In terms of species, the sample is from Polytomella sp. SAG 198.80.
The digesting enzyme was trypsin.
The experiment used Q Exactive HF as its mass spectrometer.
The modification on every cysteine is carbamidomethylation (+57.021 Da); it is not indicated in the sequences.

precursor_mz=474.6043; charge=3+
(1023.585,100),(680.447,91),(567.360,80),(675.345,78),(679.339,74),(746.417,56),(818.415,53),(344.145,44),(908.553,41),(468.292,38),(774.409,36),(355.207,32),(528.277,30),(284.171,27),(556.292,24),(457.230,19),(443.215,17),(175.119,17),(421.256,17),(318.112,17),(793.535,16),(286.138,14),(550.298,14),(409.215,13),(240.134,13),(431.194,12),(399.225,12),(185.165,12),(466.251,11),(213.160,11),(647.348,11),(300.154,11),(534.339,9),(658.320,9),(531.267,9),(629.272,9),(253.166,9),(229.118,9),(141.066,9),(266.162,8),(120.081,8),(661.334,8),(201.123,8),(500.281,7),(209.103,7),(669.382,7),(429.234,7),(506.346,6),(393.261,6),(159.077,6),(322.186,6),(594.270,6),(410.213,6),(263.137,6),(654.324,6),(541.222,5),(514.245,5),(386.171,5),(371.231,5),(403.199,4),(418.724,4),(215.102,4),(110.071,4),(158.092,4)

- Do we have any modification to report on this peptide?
  No modification to report.

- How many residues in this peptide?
  It has 13 residues.

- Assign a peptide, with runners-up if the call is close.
  ADVLDDIIVIAHK
Confidence in the match: firm
Not ruled out: -

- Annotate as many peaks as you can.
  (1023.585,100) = y9,(680.447,91) = y6,(567.360,80) = y5,(675.345,78) = ?,(679.339,74) = ?,(746.417,56) = ?,(818.415,53) = ?,(344.145,44) = int(LDD),(908.553,41) = y8,(468.292,38) = y4,(774.409,36) = ?,(355.207,32) = y3,(528.277,30) = ?,(284.171,27) = y2,(556.292,24) = ?,(457.230,19) = int(LDDI),(443.215,17) = int(DVLD),(175.119,17) = ?,(421.256,17) = int(VIAH),(318.112,17) = ?,(793.535,16) = y7,(286.138,14) = b3,(550.298,14) = ?,(409.215,13) = ?,(240.134,13) = ?,(431.194,12) = ?,(399.225,12) = b4,(185.165,12) = ?,(466.251,11) = ?,(213.160,11) = ?,(647.348,11) = ?,(300.154,11) = ?,(534.339,9) = ?,(658.320,9) = ?,(531.267,9) = ?,(629.272,9) = b6,(253.166,9) = ?,(229.118,9) = ?,(141.066,9) = ?,(266.162,8) = y2-H2O,(120.081,8) = ?,(661.334,8) = ?,(201.123,8) = ?,(500.281,7) = ?,(209.103,7) = ?,(669.382,7) = ?,(429.234,7) = ?,(506.346,6) = ?,(393.261,6) = ?,(159.077,6) = a2,(322.186,6) = int(IAH),(594.270,6) = ?,(410.213,6) = ?,(263.137,6) = ?,(654.324,6) = ?,(541.222,5) = ?,(514.245,5) = b5,(386.171,5) = ?,(371.231,5) = ?,(403.199,4) = ?,(418.724,4) = ?,(215.102,4) = ?,(110.071,4) = immonium H,(158.092,4) = ?

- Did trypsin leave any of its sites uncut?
  Missed cleavages: none.

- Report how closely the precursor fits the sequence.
  Referenced to the computed m/z of 474.6048, the error is -1.1 ppm.

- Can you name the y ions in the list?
  y2, y3, y4, y5, y6, y7, y8 and y9.

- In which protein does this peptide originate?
  Cytochrome P450 (PPAR00522_LOCUS7550, A0A7S0YBK6, Polytomella parva), residues 166 to 178.